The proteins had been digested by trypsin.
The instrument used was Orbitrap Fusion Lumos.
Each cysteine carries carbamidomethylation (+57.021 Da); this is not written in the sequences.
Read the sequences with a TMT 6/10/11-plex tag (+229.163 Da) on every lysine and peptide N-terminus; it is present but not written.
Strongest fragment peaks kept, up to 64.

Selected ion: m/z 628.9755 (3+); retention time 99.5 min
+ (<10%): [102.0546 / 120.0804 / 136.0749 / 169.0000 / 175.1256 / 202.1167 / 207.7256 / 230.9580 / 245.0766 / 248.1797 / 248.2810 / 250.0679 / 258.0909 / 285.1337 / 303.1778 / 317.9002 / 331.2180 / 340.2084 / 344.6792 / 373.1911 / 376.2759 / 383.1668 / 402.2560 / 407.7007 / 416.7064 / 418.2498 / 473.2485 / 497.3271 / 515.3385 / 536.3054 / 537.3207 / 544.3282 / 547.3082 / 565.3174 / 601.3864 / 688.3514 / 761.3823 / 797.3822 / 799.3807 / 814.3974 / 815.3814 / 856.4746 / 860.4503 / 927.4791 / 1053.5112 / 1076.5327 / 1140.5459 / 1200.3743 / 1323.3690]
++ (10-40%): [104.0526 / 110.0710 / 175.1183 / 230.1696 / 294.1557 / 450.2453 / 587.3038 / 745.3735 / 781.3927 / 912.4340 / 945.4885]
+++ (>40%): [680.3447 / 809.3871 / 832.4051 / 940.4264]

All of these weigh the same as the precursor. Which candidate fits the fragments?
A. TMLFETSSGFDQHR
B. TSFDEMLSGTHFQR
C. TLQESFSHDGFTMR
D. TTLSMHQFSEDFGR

Option B, TSFDEMLSGTHFQR. Matched b and y ions per candidate: 2 for A, 22 for B, 2 for C and 2 for D.

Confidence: near certain, 99%
Annotated peaks: 102.0546 (imm(E)); 104.0526 (imm(M)); 110.0710 (imm(H)); 120.0804 (imm(F)); 175.1183 (y1); 230.1696 (cleaved tag); 245.0766 (DE internal); 285.1337 (HF internal); 294.1557 (y4^2); 303.1778 (y2); 331.2180 (b1); 344.6792 (y5^2); 373.1911 (y6^2); 383.1668 (SGTH internal); 407.7007 (y7-H2O^2); 416.7064 (y7^2); 418.2498 (b2); 450.2453 (y3); 473.2485 (y8^2); 537.3207 (a3); 547.3082 (b3-H2O); 565.3174 (b3); 587.3038 (y4); 680.3447 (b4); 688.3514 (y5); 745.3735 (y6); 781.3927 (a5); 809.3871 (b5); 814.3974 (y7-H2O); 815.3814 (y7-NH3); 832.4051 (y7); 912.4340 (a6); 927.4791 (y8-H2O); 940.4264 (b6); 945.4885 (y8); 1053.5112 (b7); 1076.5327 (y9); 1140.5459 (b8)